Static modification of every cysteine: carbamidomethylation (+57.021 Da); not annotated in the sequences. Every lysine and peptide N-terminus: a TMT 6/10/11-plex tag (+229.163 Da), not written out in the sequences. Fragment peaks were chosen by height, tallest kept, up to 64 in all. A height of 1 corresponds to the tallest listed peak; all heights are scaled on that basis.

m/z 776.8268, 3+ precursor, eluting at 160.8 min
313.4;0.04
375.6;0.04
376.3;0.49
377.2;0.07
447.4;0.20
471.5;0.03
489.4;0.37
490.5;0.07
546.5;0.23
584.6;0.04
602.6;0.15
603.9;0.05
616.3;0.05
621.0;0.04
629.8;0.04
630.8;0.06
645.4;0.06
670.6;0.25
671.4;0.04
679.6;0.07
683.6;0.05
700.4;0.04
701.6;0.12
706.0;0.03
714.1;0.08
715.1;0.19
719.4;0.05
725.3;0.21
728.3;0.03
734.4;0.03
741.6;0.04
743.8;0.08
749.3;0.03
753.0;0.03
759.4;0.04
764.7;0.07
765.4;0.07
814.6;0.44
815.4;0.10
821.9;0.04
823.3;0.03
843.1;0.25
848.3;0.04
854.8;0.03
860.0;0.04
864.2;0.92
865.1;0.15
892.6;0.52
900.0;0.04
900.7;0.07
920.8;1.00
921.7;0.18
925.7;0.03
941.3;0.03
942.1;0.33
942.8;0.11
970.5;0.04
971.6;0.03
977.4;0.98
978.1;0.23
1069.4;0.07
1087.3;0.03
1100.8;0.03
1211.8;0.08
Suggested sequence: YLLPLSALGTVAGAAVLLK (confidence 90%)
Modifications: only the fixed ones
Precursor mass error: -0.5 ppm
Matched intensity: 56%
Backbone bonds with an ion: 7 of 18
Protein match: Retinol dehydrogenase 13 (RDH13, Q8NBN7)
Residues: 4-22
Neutral mass: 2327.459 Da
Residues whose order the peaks leave open: Y1-L8, G9-V11, G13-A15
Explained peaks: 376.3 (y1); 377.2 (y1 M+1); 489.4 (y2); 490.5 (y2 M+1); 584.6 (y3-H2O); 602.6 (y3); 670.6 (b11-H2O 2+); 679.6 (b11 2+); 683.6 (y4-H2O); 701.6 (y4); 715.1 (b12 2+); 814.6 (b15 2+); 864.2 (b16 2+); 900.7 (y7); 920.8 (b17 2+); 977.4 (b18 2+); 1100.8 (b8)

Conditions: Sample: Homo sapiens. The protease used was trypsin. Recorded with CID fragmentation (instrument: Orbitrap Fusion Lumos). Expect fragment mass errors of up to 0.5 m/z.